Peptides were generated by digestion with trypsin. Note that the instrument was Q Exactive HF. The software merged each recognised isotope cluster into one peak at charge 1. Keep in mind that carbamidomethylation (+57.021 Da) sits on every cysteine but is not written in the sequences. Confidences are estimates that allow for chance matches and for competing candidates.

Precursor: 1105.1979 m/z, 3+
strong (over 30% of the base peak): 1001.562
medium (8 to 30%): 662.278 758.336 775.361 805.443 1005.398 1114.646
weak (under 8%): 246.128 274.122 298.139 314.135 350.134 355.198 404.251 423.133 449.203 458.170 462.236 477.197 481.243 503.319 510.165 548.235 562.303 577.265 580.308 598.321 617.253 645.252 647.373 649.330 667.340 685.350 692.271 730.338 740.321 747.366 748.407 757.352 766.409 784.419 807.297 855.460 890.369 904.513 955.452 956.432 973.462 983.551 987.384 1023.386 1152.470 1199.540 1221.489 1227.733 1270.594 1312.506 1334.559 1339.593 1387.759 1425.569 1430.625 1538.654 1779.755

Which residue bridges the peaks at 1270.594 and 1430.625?
The spacing comes out at 160.031. That corresponds to cysteine (C) with carbamidomethylation, residue mass 160.031.

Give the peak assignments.
y11 1001.562
b7 775.361
y9 805.443
y12 1114.646
b7-NH3 758.336
b6 662.278
b9 973.462
b6-NH3 645.252
y11-H2O 983.551
b9-NH3 956.432
y4 404.251
b3 314.135
b5 548.235
y7 647.373
y13 1227.733
a7 747.366
y14 1387.759
y10 904.513
b4 477.197
YANL internal 462.236
PEA internal 298.139
b7-H2O 757.352
PEACYA internal 692.271
CL internal 274.122
b12 1270.594
CYAD internal 510.165
a4 449.203
CL-CO internal 246.128
b16 1779.755
b13 1430.625
DFC internal 423.133
DYA internal 350.134
y5 503.319
PVGT internal 355.198
b9-H2O 955.452
PEAC internal 458.170

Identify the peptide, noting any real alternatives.
- PTDYANLPTPEACYADFCLIPVGTGSVSVAK [almost certain]

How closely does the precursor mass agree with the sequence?
The error is +1.1 ppm relative to the theoretical m/z of 1105.1967.

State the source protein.
Thiamine-binding protein domain-containing protein (BJF96_g9127, A0A2J8EE27), residues 2 to 32.